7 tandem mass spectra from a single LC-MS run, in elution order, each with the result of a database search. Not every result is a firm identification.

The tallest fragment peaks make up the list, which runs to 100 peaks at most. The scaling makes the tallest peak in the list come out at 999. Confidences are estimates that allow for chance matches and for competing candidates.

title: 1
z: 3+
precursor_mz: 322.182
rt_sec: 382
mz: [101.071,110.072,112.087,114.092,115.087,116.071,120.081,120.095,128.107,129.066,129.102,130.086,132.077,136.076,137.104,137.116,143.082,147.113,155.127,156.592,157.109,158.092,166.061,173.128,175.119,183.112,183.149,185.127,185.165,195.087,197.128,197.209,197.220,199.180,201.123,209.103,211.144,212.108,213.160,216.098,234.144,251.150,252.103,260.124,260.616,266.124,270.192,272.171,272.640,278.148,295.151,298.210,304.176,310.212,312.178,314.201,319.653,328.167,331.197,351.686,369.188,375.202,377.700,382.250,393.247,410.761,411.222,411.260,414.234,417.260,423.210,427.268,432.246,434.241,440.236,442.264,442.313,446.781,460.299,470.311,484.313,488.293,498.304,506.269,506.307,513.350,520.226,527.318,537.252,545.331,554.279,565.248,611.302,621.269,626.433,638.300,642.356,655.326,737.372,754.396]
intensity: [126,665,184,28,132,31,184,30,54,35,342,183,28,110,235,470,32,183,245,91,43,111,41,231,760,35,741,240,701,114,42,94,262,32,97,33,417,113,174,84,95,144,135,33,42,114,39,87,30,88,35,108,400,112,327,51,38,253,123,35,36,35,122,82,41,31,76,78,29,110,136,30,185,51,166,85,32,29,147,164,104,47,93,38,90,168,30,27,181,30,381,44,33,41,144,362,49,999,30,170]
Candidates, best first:
- PLVTNQHR (prob. 99%)
Modifications: none; Species: Homo sapiens
Explained peaks: 655.326 [y5+]; 175.119 [y1+]; 183.149 [a2+]; 185.165 [internal-LV-CO]; 110.072 [immonium H]; 211.144 [b2+]; 554.279 [y4+]; 638.300 [y5-NH3+]; 312.178 [y2+]; 328.167 [y5++]; 173.128 [internal-VT-CO]; 112.087 [immonium R-NH3]; 537.252 [y4-NH3+]; 213.160 [internal-LV]; 754.396 [y6+]; 440.236 [y3+]; 423.210 [y3-NH3+]; 101.071 [immonium Q]; 377.700 [y6++]; 266.124 [internal-QH]; 212.108 [y3-NH3++]; 310.212 [b3+]; 158.092 [y1-NH3+]; 201.123 [internal-VT]; 156.592 [y2++]; 216.098 [internal-TN]; 411.260 [b4+]; 434.241 [y7++]; 157.109 [y1-H2O+]; 393.247 [b4-H2O+]; 319.653 [y5-NH3++]; 369.188 [y6-NH3++]; 295.151 [y2-NH3+]; 183.112 [internal-VT-H2O]; 737.372 [y6-NH3+]

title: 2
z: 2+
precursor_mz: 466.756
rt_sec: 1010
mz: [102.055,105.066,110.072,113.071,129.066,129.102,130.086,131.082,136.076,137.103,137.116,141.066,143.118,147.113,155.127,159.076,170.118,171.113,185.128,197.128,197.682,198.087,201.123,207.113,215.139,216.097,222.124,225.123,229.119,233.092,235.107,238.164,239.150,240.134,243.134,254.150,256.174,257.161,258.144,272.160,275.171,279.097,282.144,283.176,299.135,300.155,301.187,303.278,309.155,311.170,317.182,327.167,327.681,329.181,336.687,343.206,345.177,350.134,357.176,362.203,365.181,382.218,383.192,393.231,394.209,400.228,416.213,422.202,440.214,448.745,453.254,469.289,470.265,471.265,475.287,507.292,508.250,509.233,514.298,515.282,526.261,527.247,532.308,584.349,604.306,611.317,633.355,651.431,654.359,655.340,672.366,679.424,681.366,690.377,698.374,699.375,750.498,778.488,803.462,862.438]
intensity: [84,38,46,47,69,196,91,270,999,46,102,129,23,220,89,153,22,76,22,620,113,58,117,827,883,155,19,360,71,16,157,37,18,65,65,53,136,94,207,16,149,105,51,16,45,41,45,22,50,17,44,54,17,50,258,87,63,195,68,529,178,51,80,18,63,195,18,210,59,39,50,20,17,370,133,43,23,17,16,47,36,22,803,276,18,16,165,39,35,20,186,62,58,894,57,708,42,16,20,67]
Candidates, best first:
- ELGTGLSQK (prob. 99%)
Modifications: none; Species: Homo sapiens
Explained peaks: 690.377 [y7+]; 215.139 [a2+]; 532.308 [y5+]; 362.203 [y3+]; 225.123 [b2-H2O+]; 336.687 [y7-H2O++]; 147.113 [y1+]; 258.144 [y2-NH3+]; 129.102 [y1-H2O+]; 672.366 [y7-H2O+]; 633.355 [y6+]; 216.097 [internal-GTG]; 275.171 [y2+]; 475.287 [y4+]; 257.161 [y2-H2O+]; 130.086 [y1-NH3+]; 102.055 [a1+]; 383.192 [b4-H2O+]; 243.134 [b2+]; 345.177 [y3-NH3+]; 440.214 [b5-H2O+]; 198.087 [internal-GTG-H2O]; 282.144 [b3-H2O+]; 329.181 [internal-LSQ]; 515.282 [y5-NH3+]; 317.182 [y6++]; 300.155 [b3+]; 803.462 [y8+]; 393.231 [y8-H2O++]; 311.170 [internal-LSQ-H2O]; 514.298 [y5-H2O+]; 272.160 [a3+]

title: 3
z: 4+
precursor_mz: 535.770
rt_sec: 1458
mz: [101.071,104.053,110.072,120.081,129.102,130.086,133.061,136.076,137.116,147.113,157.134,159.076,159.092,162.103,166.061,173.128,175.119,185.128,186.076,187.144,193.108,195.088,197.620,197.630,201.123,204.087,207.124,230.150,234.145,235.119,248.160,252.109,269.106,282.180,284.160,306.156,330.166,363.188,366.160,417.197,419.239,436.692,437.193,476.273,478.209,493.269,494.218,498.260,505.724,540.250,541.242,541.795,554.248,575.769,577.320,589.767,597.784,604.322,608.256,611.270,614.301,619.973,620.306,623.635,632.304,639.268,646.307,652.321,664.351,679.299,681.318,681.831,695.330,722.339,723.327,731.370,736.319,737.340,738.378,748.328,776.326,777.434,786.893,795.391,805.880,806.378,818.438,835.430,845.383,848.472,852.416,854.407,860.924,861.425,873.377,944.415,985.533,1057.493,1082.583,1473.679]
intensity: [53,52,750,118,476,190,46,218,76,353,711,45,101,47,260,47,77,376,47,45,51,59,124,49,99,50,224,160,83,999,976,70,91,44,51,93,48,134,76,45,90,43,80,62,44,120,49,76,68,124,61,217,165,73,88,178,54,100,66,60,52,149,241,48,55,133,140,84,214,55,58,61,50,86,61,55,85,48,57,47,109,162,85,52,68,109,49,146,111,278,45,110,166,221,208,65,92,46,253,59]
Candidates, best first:
- LAPHMQNAGHPHALSTLDTK as its M+1 isotope (prob. 65%)
- LAPHMQ(+0.98)NAGHPHALSTLDTK (prob. 15%)
- LAPHMQN(+0.98)AGHPHALSTLDTK (prob. 5%)
Species: Homo sapiens
Explained peaks for the leading candidate: 235.119 [internal-PH]; 248.160 [y2+]; 110.072 [immonium H]; 157.134 [a2+]; 129.102 [y1-H2O+]; 185.128 [b2+]; 147.113 [y1+]; 848.472 [y8+]; 1082.583 [y10+]; 620.306 [y17+++ isotope]; 207.124 [internal-PH-CO]; 861.425 [y16++ isotope]; 541.795 [y10++]; 664.351 [y6+]; 130.086 [y1-NH3+]; 860.924 [y16++]; 777.434 [y7+]; 230.150 [y2-H2O+]; 619.973 [y17+++]; 646.307 [b12++]; 363.188 [y3+]; 493.269 [y9++]; 201.123 [internal-LS]; 306.156 [internal-APH]; 985.533 [y9+]; 269.106 [internal-HM]; 419.239 [b4+]; 577.320 [y5+]; 786.893 [y15-NH3++]; 652.321 [y18+++]; 437.193 [internal-APHM]; 366.160 [internal-PHM]; 608.256 [internal-PHMQN]; 476.273 [y4+]; 681.831 [b13++]; 195.088 [internal-GH]; 738.378 [b14++]; 731.370 [y14++]; 679.299 [internal-PHMQNA]; 101.071 [immonium Q]; 104.053 [immonium M]; 494.218 [internal-PHMQ]; 330.166 [internal-TLD]; 173.128 [internal-LS-CO]; 1057.493 [b10+]; 852.416 [y16-NH3++]; 417.197 [internal-STLD]; 282.180 [b3+]

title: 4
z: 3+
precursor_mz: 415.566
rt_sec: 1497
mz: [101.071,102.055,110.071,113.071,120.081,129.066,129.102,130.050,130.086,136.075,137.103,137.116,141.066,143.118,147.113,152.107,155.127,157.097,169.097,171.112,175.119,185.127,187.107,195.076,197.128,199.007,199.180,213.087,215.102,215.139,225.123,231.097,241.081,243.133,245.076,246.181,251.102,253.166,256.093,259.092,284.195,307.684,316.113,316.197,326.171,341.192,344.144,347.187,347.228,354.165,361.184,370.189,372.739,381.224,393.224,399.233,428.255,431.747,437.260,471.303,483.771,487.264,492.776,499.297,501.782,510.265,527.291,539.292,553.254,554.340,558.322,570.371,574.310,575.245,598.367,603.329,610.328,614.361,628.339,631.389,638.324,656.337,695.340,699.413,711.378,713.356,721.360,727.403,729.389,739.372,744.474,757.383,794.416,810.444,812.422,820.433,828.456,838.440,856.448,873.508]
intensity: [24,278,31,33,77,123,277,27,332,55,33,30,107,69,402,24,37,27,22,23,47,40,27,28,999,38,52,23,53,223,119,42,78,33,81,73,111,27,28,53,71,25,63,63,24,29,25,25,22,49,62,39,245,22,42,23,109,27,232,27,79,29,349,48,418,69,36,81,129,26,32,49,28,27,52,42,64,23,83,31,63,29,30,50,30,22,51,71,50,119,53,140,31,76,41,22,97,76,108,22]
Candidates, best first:
- ELEELRQTVK (prob. 99%)
Modifications: none; Species: Homo sapiens
Explained peaks: 501.782 [y8++]; 147.113 [y1+]; 492.776 [y8-H2O++]; 130.086 [y1-NH3+]; 102.055 [a1+]; 129.102 [y1-H2O+]; 372.739 [y6++]; 437.260 [y7++]; 215.139 [a2+]; 225.123 [b2-H2O+]; 428.255 [y7-H2O++]; 246.181 [y2+]; 316.197 [y5++]; 744.474 [y6+]; 354.165 [b3-H2O+]; 499.297 [internal-LRQT]; 527.291 [internal-ELRQ]; 243.133 [b2+]; 558.322 [y9++]; 631.389 [y5+]; 307.684 [y5-NH3++]; 101.071 [immonium Q]; 614.361 [y5-NH3+]; 399.233 [internal-ELR]; 873.508 [y7+]; 347.228 [y3+]; 381.224 [internal-ELR-H2O]

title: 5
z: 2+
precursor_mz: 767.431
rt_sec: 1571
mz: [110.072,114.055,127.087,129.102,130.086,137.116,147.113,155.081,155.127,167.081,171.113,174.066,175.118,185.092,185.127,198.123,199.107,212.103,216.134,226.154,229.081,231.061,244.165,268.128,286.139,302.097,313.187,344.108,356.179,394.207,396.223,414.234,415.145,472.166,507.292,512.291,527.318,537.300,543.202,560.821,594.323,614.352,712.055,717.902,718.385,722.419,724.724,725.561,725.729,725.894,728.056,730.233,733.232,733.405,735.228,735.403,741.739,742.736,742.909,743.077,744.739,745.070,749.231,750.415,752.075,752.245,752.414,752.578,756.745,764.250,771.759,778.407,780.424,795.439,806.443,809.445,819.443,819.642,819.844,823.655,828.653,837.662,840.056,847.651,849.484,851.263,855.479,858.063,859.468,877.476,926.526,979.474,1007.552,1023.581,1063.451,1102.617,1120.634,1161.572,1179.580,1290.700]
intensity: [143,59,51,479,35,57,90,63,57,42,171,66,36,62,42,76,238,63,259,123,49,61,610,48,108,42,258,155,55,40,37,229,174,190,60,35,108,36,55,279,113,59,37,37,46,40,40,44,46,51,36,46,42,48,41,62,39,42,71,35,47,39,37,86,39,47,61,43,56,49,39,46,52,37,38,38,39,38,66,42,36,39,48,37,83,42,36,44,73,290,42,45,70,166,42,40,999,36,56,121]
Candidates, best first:
- TPSKPPAQLSPSVPK (prob. 99%)
Modifications: none; Species: Homo sapiens
Explained peaks: 1120.634 [y11+]; 244.165 [y2+]; 129.102 [y1-H2O+]; 560.821 [y11++]; 313.187 [internal-PSK]; 199.107 [b2+]; 414.234 [b4+]; 171.113 [a2+]; 1023.581 [y10+]; 226.154 [y2-H2O+]; 1290.700 [b13+]; 594.323 [internal-PPAQLS]; 286.139 [b3+]; 527.318 [y5+]; 147.113 [y1+]; 1007.552 [b10+]; 507.292 [internal-PSKPP]; 614.352 [y6+]; 268.128 [b3-H2O+]; 926.526 [y9+]; 394.207 [internal-PPAQ]; 1102.617 [y11-H2O+]; 396.223 [b4-H2O+]; 130.086 [y1-NH3+]; 512.291 [y10++]

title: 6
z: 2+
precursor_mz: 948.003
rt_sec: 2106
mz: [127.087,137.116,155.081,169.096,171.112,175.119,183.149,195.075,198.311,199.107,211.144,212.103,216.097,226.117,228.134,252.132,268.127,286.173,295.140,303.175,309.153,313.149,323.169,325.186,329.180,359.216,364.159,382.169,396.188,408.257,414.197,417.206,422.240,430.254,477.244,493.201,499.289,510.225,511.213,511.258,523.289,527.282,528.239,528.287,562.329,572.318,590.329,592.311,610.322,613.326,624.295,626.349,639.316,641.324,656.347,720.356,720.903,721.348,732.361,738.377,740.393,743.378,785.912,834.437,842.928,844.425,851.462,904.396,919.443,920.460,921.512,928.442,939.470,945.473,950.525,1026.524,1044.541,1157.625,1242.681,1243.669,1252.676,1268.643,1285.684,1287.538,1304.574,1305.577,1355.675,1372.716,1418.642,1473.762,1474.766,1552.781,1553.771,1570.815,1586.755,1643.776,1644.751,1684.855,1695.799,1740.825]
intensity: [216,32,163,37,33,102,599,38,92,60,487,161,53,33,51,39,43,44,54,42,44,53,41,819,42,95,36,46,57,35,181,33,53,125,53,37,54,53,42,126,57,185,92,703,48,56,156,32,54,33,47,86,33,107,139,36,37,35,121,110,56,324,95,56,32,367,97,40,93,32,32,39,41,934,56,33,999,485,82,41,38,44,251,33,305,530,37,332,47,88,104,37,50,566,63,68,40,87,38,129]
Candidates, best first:
- PINPTSQIVTTSQPQQR (prob. 99%)
Modifications: none; Species: Homo sapiens
Explained peaks: 1044.541 [y9+]; 945.473 [y8+]; 325.186 [b3+]; 528.287 [y4+]; 183.149 [a2+]; 1570.815 [y14+]; 211.144 [b2+]; 1157.625 [y10+]; 844.425 [y7+]; 1372.716 [y12+]; 743.378 [y6+]; 1285.684 [y11+]; 527.282 [internal-PTSQI]; 414.197 [internal-PTSQ]; 212.103 [internal-NP]; 656.347 [y5+]; 511.258 [y4-NH3+]; 738.377 [b7+]; 1474.766 [y13+ isotope]; 175.119 [y1+]; 851.462 [b8+]; 785.912 [y14++]; 1473.762 [y13+]; 1684.855 [y15+]; 626.349 [internal-PTSQIV]; 199.107 [internal-PT]; 523.289 [b5+]; 950.525 [b9+]; 834.437 [b8-NH3+]; 295.140 [internal-NPT-H2O]; 610.322 [b6+]; 313.149 [internal-NPT]; 422.240 [b4+]; 216.097 [internal-SQ]; 228.134 [internal-IN]; 329.180 [internal-SQI]; 303.175 [y2+]; 928.442 [y8-NH3+]; 721.348 [b7-NH3+]; 1026.524 [y9-H2O+]; 226.117 [internal-QP]; 171.112 [internal-PT-CO]; 639.316 [y5-NH3+]; 842.928 [y15++]; 592.311 [b6-H2O+]

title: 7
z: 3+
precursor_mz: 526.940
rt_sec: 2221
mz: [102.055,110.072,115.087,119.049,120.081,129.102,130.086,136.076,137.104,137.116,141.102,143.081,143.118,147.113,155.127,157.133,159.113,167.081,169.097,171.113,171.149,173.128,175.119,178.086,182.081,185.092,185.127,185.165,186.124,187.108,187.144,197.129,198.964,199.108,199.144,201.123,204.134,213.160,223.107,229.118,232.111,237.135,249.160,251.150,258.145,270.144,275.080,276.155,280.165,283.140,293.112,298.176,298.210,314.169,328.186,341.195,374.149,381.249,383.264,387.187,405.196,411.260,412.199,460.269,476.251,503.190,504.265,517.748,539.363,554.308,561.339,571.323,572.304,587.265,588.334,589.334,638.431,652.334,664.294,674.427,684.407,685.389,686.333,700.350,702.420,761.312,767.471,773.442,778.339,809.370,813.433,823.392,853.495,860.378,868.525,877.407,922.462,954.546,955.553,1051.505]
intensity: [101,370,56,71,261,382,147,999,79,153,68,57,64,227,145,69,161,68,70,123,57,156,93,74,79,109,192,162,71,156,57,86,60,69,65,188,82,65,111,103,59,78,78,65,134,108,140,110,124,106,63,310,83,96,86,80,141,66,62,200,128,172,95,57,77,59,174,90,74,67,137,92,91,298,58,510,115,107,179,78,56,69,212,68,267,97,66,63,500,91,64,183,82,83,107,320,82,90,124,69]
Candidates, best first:
- KYPSIIVNC(+57.02)VEEK (prob. 90%)
Modifications: carbamidomethylation on C9; Species: Homo sapiens
Explained peaks: 136.076 [immonium Y]; 589.334 [b5+]; 778.339 [y6+]; 129.102 [y1-H2O+]; 877.407 [y7+]; 298.176 [internal-PSI]; 702.420 [b6+]; 147.113 [y1+]; 387.187 [y3-H2O+]; 664.294 [y5+]; 504.265 [y4+]; 411.260 [internal-PSII]; 130.086 [y1-NH3+]; 374.149 [internal-VNC(+57.02)]; 561.339 [a5+]; 258.145 [y2-H2O+]; 405.196 [y3+]; 280.165 [internal-PSI-H2O]; 276.155 [y2+]; 652.334 [b11++]; 102.055 [immonium E]; 761.312 [y6-NH3+]; 571.323 [b5-H2O+]; 572.304 [b5-NH3+]; 860.378 [y7-NH3+]; 674.427 [a6+]; 476.251 [b4+]; 685.389 [b6-NH3+]; 503.190 [internal-NC(+57.02)VE]; 684.407 [b6-H2O+]

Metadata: The sample material stems from Homo sapiens. Proteolysis was carried out with trypsin. Fragmentation was carried out by HCD.